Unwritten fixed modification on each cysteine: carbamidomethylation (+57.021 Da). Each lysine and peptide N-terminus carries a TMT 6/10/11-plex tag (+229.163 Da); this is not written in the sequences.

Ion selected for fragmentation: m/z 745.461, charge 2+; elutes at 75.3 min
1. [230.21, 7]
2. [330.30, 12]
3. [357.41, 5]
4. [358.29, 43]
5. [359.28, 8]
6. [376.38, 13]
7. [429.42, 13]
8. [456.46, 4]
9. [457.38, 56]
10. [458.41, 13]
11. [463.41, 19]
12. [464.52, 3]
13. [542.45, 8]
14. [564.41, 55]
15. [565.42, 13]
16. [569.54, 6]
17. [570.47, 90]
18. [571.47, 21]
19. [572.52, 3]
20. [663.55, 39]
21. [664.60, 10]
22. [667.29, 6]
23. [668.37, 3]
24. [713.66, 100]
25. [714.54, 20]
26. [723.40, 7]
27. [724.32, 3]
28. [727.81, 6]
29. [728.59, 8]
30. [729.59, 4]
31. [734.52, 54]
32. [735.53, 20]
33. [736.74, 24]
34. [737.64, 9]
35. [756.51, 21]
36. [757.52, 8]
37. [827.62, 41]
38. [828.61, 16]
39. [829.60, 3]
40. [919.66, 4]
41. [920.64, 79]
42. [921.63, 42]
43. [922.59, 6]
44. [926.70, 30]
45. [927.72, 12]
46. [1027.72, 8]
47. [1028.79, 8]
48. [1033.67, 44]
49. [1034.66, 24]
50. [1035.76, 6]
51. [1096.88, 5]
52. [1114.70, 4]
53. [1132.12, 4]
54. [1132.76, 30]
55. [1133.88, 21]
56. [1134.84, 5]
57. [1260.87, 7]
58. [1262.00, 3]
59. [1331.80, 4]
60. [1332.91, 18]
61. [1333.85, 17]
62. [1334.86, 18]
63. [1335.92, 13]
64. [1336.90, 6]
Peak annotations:
mz,ion
376.38,y1+
463.41,y2+
564.41,y3+
663.55,y4+
734.52,y5+
920.64,y6+
1033.67,y7+
1132.76,y8+
358.29,b1+
457.38,b2+
570.47,b3+
756.51,b4+
827.62,b5+
926.70,b6+
1027.72,b7+
1114.70,b8+
330.30,a1+
429.42,a2+
542.45,a3+
728.59,a4+
736.74,precursor-H2O++
458.41,b2+ isotope
464.52,y2+ isotope
565.42,y3+ isotope
571.47,b3+ isotope
664.60,y4+ isotope
735.53,y5+ isotope
757.52,b4+ isotope
828.61,b5+ isotope
921.63,y6+ isotope
927.72,b6+ isotope
1034.66,y7+ isotope
1133.88,y8+ isotope
Top candidate: QVIWAVTSK (prob. 99%)
Modifications: only the fixed ones | Elemental formula: C64[13C]8H118N14[15N]2O17 | Theoretical neutral mass: 1488.9070 Da | Explained intensity: 74% | Bonds covered: 8 of 8 | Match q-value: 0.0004 | From protein: 3-octaprenyl-4hydroxybenzoate decarboxylase (Synpcc7942_2588, Q31K01) | Species: Synechococcus elongatus | Neutral mass: 1488.907 Da | Order taken from the database: none

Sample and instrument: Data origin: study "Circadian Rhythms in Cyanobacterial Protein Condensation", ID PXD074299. The material is from Synechococcus elongatus PCC 7942 = FACHB-805. Sample conditions: strain: PCC 7942; time: dusk; extract: soluble supernatant fraction. Peptides were produced with trypsin as the protease. Mass spectrometer: Orbitrap Fusion Lumos. Fragmentation method: CID. Expect fragment mass errors of up to 0.5 m/z.